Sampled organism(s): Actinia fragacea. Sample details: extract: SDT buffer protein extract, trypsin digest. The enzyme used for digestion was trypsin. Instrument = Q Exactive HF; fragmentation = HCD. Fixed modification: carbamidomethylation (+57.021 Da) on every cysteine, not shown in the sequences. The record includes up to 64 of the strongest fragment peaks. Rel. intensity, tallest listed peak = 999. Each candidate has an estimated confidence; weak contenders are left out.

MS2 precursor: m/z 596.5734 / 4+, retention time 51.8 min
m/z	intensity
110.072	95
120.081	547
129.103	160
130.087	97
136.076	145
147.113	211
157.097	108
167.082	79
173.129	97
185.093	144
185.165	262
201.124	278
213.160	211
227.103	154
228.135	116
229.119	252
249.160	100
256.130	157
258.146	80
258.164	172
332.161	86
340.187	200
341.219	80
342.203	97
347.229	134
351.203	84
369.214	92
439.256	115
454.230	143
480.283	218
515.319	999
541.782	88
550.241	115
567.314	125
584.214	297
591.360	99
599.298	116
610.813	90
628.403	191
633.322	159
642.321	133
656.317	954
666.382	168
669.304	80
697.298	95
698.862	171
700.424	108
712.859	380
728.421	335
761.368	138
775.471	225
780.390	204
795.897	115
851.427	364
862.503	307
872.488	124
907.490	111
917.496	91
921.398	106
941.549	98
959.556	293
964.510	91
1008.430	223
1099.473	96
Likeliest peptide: VILHQHPPCN(deam)NIPSFLPASLK
Match confidence: 80%
Alternatives: VILHQHPPCNN(deam)IPSFLPASLK 15%
Localization is not certain.
Protein: Failed axon connections homolog (LOC116292858, A0A6P8HM51) | Neutral mass: 2382.264 Da
Interpreted peaks for the first candidate: y1 147.11 | y3 347.23 | y5 515.32 | y5(2+) 258.16 | y6 628.40 | y7 775.47 | y8 862.50 | y9 959.56 | y9(2+) 480.28 | b2 213.16 | b5 591.36 | b6 728.42 | b9(2+) 541.78 | b10(2+) 599.30 | b11(2+) 656.32 | b12(2+) 712.86 | y1-H2O 129.10 | y1-NH3 130.09 | y4-NH3(2+) 201.12 | y5-H2O(2+) 249.16 | y9-H2O 941.55 | b14-H2O(2+) 795.90 | a2 185.17 | a6 700.42 | internal PS-CO 157.10 | internal PS-H2O 167.08 | internal PS 185.09 | internal NI 228.14 | internal PAS 256.13 | internal PSF 332.16 | internal LPAS 369.21 | internal PPCN(deam)N 584.21 | internal PPCN(deam)NI 697.30 | immonium H 110.07 | immonium F 120.08